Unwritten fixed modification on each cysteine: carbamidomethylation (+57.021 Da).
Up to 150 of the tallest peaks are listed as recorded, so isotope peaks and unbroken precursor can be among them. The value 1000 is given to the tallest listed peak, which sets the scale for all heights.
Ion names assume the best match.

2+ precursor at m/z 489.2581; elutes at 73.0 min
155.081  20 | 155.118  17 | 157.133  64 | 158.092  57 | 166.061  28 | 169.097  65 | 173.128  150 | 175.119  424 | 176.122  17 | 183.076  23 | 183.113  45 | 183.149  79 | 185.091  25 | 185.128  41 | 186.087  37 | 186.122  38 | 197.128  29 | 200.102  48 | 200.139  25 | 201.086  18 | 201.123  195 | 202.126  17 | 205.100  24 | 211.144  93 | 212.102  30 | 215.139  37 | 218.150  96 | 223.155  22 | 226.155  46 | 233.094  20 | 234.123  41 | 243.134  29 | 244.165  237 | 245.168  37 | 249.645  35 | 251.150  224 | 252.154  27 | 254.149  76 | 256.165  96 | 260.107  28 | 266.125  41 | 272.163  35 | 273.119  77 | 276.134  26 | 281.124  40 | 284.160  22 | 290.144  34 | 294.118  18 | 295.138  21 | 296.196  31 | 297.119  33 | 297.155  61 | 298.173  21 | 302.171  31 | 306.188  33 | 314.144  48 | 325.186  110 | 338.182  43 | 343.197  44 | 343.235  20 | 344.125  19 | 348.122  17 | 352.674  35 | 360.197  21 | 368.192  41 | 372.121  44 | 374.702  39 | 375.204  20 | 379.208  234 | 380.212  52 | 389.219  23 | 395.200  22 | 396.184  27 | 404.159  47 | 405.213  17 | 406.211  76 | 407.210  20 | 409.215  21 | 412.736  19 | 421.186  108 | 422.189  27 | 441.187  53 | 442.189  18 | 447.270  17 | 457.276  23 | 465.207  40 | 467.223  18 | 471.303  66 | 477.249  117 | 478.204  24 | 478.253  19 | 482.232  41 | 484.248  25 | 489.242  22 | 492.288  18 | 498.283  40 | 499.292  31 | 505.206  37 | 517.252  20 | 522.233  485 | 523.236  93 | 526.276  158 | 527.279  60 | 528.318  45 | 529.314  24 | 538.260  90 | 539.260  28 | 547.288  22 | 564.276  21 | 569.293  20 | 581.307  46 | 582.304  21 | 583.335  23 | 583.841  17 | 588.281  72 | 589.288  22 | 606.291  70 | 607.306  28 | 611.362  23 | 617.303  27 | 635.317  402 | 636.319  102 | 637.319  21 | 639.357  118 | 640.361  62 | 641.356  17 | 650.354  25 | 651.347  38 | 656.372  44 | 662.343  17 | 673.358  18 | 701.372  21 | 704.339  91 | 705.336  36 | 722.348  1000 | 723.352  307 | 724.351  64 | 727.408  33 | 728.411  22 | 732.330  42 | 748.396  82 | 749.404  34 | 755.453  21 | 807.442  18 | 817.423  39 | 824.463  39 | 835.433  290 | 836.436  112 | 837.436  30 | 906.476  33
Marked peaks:
mz,ion
175.12,y1 +R
290.14,y2 +D
421.19,y3 +M
522.23,y4 +T
635.32,y5 +L
722.35,y6 +S
835.43,y7 +L
906.48,y8 +A
256.17,b3 +AAL
343.20,b4 +S
158.09,y1-NH3
273.12,y2-NH3
404.16,y3-NH3
505.21,y4-NH3
617.30,y5-H2O
704.34,y6-H2O
352.67,y6-H2O++
817.42,y7-H2O
409.22,y7-H2O++
325.19,b4-H2O
157.13,internal AL-CO
173.13,internal LS-CO
183.11,internal LS-H2O
185.13,internal AL
197.13,internal LT-H2O
201.12,internal LS
205.10,internal TM-CO
215.14,internal LT
233.09,internal TM
254.15,internal ALS-H2O
272.16,internal ALS
284.16,internal SLT-H2O
302.17,internal SLT
348.12,internal TMD
176.12,y1 isotope
202.13,internal LS isotope
422.19,y3 isotope
523.24,y4 isotope
636.32,y5 isotope
637.32,y5 2nd isotope
705.34,y6-H2O isotope
723.35,y6 isotope
724.35,y6 2nd isotope
836.44,y7 isotope
837.44,y7 2nd isotope
Hits:
1. AALSLTMDR 99%
PTMs: none | Formula: C40H72N12O14S | Error: +0.5 ppm | Share of listed intensity explained: 53% | Bonds covered: 8 of 8 | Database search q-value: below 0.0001 | Taxon: Ruegeria pomeroyi | Neutral mass: 976.502 Da | Order not fixed by the main ion series: none
Probably co-isolated: LHQFLPAQANVPK (3+), giving y2 244.17, b2 251.15, y3 343.24, b3 379.21, y4 457.28, b4 526.28, b5 639.36, y6 656.37, y7 727.41, y8 824.46

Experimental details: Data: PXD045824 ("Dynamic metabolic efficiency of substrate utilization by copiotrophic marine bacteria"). Species in the dataset: Alteromonas macleodii and Ruegeria pomeroyi DSS-3. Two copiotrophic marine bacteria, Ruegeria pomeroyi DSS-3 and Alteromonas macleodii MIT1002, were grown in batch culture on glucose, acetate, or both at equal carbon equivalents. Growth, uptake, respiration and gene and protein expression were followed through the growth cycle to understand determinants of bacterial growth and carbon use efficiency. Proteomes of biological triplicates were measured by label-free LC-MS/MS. Sample conditions: strain: DSS-3; material: cells; medium: acetate. Cleaved with trypsin. Mass spectrometer: Orbitrap Fusion.